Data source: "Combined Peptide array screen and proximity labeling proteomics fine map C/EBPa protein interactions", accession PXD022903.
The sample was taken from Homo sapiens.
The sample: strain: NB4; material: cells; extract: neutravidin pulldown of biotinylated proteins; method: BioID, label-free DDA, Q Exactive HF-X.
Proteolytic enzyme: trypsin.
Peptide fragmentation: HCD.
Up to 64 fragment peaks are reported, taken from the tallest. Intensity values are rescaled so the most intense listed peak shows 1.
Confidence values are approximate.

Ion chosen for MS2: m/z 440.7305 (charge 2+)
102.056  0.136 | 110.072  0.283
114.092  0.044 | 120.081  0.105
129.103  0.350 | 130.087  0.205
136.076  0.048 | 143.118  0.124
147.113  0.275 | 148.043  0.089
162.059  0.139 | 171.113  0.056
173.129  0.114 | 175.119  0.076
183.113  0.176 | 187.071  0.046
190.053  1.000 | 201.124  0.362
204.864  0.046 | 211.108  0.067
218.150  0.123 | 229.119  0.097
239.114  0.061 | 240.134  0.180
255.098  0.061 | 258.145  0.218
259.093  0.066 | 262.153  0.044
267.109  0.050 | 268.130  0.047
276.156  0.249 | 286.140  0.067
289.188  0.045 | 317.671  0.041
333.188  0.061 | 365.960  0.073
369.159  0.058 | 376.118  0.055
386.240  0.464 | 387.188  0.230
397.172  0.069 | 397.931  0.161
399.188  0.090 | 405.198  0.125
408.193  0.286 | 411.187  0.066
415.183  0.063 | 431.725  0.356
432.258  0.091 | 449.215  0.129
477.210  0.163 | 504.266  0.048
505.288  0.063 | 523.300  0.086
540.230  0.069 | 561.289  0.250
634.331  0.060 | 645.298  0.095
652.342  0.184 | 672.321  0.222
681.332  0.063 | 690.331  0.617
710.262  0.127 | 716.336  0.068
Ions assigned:
147.11,y1 +K
218.15,y2 +A
289.19,y3 +A
386.24,y4 +P
523.30,y5 +H
262.15,y5(2+)
652.34,y6 +E
229.12,b2 +EV
129.10,y1-18
130.09,y1-17
634.33,y6-18
317.67,y6-18(2+)
211.11,b2-18
477.21,b4-18
645.30,b6-18
716.34,b7-18
102.06,a1
201.12,a2
431.73,parent-18(2+)
240.13,internal-PAA
110.07,Imm-H
Assignment: EVEHPAAK - 99%
Modifications: none | Backbone bonds with an ion: 6 of 7 | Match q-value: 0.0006 | Protein: T-complex protein 1 subunit alpha (TCP1, P17987) | Position in protein: 66-73